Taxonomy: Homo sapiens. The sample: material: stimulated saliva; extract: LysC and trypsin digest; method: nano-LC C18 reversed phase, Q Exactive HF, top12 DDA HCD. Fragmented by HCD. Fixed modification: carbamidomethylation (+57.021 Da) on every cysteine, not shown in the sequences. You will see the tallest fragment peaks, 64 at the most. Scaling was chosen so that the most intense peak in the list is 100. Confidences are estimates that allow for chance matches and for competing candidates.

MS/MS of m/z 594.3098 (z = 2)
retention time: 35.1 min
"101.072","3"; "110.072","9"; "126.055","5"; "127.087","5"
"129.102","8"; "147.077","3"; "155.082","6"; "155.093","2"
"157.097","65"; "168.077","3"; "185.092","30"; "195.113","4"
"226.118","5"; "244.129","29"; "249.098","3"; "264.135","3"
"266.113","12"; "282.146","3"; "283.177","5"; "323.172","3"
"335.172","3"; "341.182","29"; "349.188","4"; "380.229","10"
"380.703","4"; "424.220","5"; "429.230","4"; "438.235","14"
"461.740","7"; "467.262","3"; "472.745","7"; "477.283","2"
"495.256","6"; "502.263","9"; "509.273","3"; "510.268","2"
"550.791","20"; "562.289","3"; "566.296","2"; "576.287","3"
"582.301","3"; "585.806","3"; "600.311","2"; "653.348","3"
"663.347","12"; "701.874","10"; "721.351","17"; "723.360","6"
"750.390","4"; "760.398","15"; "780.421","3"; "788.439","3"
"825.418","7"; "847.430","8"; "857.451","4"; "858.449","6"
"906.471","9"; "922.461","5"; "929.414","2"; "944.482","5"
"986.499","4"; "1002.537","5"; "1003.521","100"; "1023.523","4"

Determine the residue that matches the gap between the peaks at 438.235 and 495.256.
A gap of 57.021 fits glycine (G), residue mass 57.021.

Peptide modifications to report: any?
Yes. Modification entry: deamidation on Q7.

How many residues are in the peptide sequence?
Residue count: 12.

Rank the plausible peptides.
* SPPGKPQ[Deamidated]GPPPQ | almost certain

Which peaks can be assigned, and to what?
immonium Q (101.072) | PG-CO internal (127.087) | y_1+ (147.077) | PG internal (155.082) | a_2+ (157.097) | b_2+ (185.092) | PP internal (195.113) | y_2-H2O+ (226.118) | y_2+ (244.129) | b_3-H2O+ (264.135) | b_3+ (282.146) | PGK internal (283.177) | y_3-H2O+ (323.172) | y_3+ (341.182) | GPPP internal (349.188) | PPGK internal (380.229) | b_9++ (424.220) | y_4+ (438.235) | b_5+ (467.262) | b_10++ (472.745) | PPGKP internal (477.283) | y_5+ (495.256) | y_10++ (502.263) | PGKPQ[Deamidated] internal (509.273) | y_11++ (550.791) | PGKPQ[Deamidated]G internal (566.296) | y_7+ (721.351) | b_9+ (847.430) | y_9+ (906.471) | b_10+ (944.482) | y_10-NH3+ (986.499) | y_10+ (1003.521) | b_11-H2O+ (1023.523)

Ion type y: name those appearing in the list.
y1, y2, y3, y4, y5, y7, y9, y10 and y11.

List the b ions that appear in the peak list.
b2, b3, b5, b9 and b10.